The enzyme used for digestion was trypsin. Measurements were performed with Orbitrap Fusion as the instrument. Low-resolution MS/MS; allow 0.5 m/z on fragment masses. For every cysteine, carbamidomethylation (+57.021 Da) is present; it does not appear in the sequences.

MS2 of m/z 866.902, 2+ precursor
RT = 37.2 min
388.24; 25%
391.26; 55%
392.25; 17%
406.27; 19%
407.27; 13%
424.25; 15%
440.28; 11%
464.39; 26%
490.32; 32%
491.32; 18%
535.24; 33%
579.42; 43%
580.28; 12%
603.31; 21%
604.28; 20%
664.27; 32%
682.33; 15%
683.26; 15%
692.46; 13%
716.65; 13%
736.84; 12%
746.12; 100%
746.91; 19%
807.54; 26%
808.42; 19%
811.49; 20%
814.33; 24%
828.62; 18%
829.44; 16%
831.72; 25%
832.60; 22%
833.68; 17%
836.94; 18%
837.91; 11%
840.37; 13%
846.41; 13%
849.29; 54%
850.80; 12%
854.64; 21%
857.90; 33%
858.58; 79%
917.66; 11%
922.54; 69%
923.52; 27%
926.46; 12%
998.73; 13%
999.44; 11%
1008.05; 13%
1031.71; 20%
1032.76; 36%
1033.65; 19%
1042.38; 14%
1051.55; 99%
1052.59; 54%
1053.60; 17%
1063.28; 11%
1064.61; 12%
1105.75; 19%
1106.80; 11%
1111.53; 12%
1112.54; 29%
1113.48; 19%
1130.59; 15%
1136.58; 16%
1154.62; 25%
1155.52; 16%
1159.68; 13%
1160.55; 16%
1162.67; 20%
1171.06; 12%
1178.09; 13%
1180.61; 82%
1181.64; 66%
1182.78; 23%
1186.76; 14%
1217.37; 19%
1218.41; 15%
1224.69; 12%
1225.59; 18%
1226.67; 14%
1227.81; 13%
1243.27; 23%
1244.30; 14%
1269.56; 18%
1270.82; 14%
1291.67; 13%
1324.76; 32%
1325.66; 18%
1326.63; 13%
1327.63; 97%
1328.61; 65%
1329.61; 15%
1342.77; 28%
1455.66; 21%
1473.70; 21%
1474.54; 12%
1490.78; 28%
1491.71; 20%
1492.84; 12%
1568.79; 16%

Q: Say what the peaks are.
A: 746.12 [y12++] | 1051.55 [y9] | 1327.63 [y11] | 1180.61 [y10] | 922.54 [y8] | 1181.64 [y10 M+1] | 1328.61 [y11 M+1] | 1052.59 [y9 M+1] | 579.42 [y5] | 857.90 [prec-H2O++] | 664.27 [y11++ or b5-H2O] | 1490.78 [y12] | 923.52 [y8 M+1] | 464.39 [y4] | 807.54 [y7] | 1154.62 [b9] | 388.24 [b3-H2O] | 1455.66 [b12-H2O] | 1473.70 [b12] | 811.49 [b6] | 1491.71 [y12 M+1] | 406.27 [b3] | 1269.56 [b10] | 1568.79 [b13-H2O] | 1155.52 [b9 M+1] | 1136.58 [b9-H2O] | 682.33 [b5] | 692.46 [y6] | 580.28 [y5 M+1] | 1474.54 [b12 M+1] | 926.46 [b7]

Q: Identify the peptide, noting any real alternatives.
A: ELYFEEDDLDGFLK
ID confidence: 99%

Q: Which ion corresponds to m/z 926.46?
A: What appears at m/z 926.46 is b7, namely the first 7 residues (ELYFEED), charge 1+.

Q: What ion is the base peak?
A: m/z 746.12 represents y12++, namely the last 12 residues (YFEEDDLDGFLK), charge 2+.

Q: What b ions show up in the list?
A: b3, b5, b6, b7, b9, b10 and b12.

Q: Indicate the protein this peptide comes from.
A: Glyoxalase (B2M23_09320, A0AAC9QUA4), residues 69 to 82; number of other genes with the same peptide: 1.